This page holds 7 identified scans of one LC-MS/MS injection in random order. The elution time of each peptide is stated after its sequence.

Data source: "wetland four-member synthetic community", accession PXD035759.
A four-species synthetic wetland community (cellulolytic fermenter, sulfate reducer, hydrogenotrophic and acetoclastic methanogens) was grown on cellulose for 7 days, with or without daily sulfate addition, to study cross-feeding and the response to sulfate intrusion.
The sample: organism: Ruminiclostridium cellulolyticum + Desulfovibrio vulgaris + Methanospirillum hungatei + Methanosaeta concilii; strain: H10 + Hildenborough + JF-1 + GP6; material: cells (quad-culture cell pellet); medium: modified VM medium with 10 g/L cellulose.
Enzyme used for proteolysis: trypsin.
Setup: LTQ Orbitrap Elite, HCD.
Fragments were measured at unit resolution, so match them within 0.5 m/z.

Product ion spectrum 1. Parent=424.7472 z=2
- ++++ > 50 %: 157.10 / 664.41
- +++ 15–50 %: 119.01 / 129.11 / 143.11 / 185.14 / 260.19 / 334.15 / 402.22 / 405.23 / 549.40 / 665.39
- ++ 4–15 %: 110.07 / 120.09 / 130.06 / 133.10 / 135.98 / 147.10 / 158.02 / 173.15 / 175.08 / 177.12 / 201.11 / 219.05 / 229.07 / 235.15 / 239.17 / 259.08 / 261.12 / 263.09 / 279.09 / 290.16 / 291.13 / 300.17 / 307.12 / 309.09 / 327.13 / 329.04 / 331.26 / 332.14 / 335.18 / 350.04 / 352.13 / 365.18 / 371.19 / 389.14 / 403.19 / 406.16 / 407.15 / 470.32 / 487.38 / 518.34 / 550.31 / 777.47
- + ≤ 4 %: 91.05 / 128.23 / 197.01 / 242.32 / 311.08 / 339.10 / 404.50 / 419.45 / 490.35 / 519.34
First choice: ALDFAALK
Certainty: 0.99
What each peak is: 147.10 = y1, 260.19 = y2, 331.26 = y3, 402.22 = y4, 549.40 = y5, 664.41 = y6, 777.47 = y7, 185.14 = b2, 300.17 = b3, 518.34 = b5, 129.11 = y1-18, 157.10 = a2, 120.09 = imm. F, 403.19 = y4 13C, 550.31 = y5 13C, 665.39 = y6 13C
Retention time: 34.9 min

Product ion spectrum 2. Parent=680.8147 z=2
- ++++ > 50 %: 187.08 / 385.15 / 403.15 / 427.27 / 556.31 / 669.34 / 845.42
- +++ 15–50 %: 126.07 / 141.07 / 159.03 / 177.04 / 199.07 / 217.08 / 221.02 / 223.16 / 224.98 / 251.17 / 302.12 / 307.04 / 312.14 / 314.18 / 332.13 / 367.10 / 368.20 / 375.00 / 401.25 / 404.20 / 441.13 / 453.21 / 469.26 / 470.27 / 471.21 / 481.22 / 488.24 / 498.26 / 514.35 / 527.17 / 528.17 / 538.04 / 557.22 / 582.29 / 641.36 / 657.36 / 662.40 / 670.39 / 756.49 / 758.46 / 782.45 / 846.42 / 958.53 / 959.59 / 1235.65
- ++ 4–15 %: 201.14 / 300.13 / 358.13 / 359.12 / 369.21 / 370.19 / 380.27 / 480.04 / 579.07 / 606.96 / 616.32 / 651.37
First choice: ADDTLSTTEHISA
Certainty: 0.99
What each peak is: 177.04 = y2, 427.27 = y4, 556.31 = y5, 657.36 = y6, 758.46 = y7, 845.42 = y8, 958.53 = y9, 480.04 = y9^2, 187.08 = b2, 302.12 = b3, 403.15 = b4, 385.15 = b4-18, 498.26 = b5-18, 488.24 = a5, 159.03 = a2 or y2-18, 404.20 = b4 13C, 557.22 = y5 13C, 846.42 = y8 13C, 959.59 = y9 13C
Retention time: 23.5 min

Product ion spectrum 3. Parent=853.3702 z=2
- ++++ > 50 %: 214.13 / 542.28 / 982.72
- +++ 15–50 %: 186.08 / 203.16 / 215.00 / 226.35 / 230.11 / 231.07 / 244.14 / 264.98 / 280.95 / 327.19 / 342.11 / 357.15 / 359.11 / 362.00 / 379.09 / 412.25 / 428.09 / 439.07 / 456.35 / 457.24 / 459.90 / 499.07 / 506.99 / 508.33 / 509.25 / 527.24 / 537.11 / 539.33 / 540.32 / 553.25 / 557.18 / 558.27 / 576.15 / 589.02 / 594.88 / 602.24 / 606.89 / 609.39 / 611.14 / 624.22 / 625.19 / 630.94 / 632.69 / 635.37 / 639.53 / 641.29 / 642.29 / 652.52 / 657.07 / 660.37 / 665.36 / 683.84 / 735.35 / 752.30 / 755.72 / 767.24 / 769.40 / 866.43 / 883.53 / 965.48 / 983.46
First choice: VNIENAQNVDTENDM
Certainty: 0.99
What each peak is: 264.98 = y2, 379.09 = y3, 609.39 = y5, 214.13 = b2, 327.19 = b3, 456.35 = b4, 641.29 = b6, 769.40 = b7, 883.53 = b8, 553.25 = b5-17, 624.22 = b6-17, 752.30 = b7-17, 965.48 = b9-17, 186.08 = a2, 542.28 = a5
Retention time: 30.7 min

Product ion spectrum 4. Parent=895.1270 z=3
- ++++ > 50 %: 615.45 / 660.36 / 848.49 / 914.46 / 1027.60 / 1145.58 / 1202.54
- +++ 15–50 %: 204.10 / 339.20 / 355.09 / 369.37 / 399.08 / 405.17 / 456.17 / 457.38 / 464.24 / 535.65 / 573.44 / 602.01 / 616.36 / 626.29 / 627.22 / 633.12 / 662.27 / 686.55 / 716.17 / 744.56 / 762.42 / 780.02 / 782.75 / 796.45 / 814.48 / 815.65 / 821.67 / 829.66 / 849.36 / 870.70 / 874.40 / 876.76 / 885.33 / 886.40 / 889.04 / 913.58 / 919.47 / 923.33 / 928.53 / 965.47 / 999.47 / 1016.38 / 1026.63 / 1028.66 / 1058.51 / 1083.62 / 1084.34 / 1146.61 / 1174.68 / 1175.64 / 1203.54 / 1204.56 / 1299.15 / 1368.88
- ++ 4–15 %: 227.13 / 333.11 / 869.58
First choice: VAVVTDGTAVLGLGDIGPEAGMPVMEGK
Certainty: 0.99
What each peak is: 204.10 = y2, 333.11 = y3, 464.24 = y4, 660.36 = y6, 848.49 = y8, 919.47 = y9, 1145.58 = y11, 573.44 = y11^2, 1202.54 = y12, 602.01 = y12^2, 716.17 = y14^2, 744.56 = y15^2, 829.66 = y17^2, 886.40 = y18^2, 369.37 = b4, 814.48 = b9, 913.58 = b10, 1026.63 = b11, 1083.62 = b12, 1368.88 = b15, 796.45 = b9-18, 849.36 = y8 13C, 1146.61 = y11 13C, 1203.54 = y12 13C
Retention time: 51.2 min

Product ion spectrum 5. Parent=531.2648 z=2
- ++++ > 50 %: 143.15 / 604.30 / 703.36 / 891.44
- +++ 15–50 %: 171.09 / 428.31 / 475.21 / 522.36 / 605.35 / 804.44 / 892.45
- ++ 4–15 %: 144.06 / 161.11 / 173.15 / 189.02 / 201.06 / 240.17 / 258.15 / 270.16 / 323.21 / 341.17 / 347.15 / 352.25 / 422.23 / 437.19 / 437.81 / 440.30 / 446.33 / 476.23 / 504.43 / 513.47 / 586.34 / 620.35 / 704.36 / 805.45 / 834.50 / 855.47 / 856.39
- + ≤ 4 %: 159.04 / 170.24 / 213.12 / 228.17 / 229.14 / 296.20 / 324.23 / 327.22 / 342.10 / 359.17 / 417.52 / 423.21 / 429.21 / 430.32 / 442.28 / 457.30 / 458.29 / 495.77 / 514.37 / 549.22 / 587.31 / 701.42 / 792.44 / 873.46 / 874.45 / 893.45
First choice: GISTVEQRGD
Certainty: 0.99
What each peak is: 347.15 = y3, 475.21 = y4, 604.30 = y5, 703.36 = y6, 352.25 = y6^2, 804.44 = y7, 891.44 = y8, 446.33 = y8^2, 171.09 = b2, 258.15 = b3, 359.17 = b4, 458.29 = b5, 173.15 = y2-18, 457.30 = y4-18, 586.34 = y5-18, 873.46 = y8-18, 240.17 = b3-18, 341.17 = b4-18, 440.30 = b5-18, 143.15 = a2, 522.36 = prec-18^2, 476.23 = y4 13C, 605.35 = y5 13C, 704.36 = y6 13C, 805.45 = y7 13C, 892.45 = y8 13C
Retention time: 11.7 min

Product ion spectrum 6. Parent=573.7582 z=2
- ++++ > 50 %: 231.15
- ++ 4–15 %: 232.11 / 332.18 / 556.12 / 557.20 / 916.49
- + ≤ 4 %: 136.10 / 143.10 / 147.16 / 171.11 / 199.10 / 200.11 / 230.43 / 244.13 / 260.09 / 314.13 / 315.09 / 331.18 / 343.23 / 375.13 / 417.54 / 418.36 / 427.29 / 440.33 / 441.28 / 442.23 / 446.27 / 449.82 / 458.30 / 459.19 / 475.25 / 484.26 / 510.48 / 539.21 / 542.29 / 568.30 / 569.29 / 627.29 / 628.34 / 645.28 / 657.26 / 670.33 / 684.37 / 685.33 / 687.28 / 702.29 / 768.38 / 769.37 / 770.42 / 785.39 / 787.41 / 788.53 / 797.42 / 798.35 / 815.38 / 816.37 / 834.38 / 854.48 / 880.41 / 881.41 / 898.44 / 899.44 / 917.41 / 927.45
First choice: QAMQDAGLTPD
Certainty: 0.99
What each peak is: 231.15 = y2, 332.18 = y3, 331.18 = b3, 459.19 = b4, 702.29 = b7, 815.38 = b8, 916.49 = b9, 441.28 = b4-18, 556.12 = b5-18, 628.34 = b6-17, 684.37 = b7-18, 685.33 = b7-17, 797.42 = b8-18, 898.44 = b9-18, 917.41 = b9 13C
Retention time: 23.9 min

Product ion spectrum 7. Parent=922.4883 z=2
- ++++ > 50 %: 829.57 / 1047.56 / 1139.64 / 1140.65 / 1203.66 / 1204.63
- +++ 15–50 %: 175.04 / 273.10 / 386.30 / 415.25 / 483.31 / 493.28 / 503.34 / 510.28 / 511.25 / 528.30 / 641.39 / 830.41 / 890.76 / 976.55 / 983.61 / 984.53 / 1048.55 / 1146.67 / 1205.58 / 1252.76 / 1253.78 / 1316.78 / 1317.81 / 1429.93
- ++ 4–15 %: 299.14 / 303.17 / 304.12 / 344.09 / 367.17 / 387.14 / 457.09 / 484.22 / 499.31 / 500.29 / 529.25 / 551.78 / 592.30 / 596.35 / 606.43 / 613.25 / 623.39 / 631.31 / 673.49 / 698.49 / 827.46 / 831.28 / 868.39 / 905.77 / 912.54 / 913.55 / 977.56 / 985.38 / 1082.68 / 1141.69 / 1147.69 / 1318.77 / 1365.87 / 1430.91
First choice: AASGQLIGVAM[Oxidation]PTQSLQR
Certainty: 0.99
What each peak is: 175.04 = y1, 303.17 = y2, 503.34 = y4, 631.31 = y5, 829.57 = y7, 976.55 = y8, 1047.56 = y9, 1146.67 = y10, 1203.66 = y11, 1316.78 = y12, 1429.93 = y13, 415.25 = b5, 528.30 = b6, 641.39 = b7, 698.49 = b8, 868.39 = b10, 510.28 = b6-18, 511.25 = b6-17, 623.39 = b7-18, 529.25 = b6 13C, 830.41 = y7 13C, 977.56 = y8 13C, 1048.55 = y9 13C, 1147.69 = y10 13C, 1204.63 = y11 13C, 1317.81 = y12 13C, 1430.91 = y13 13C
Retention time: 30.4 min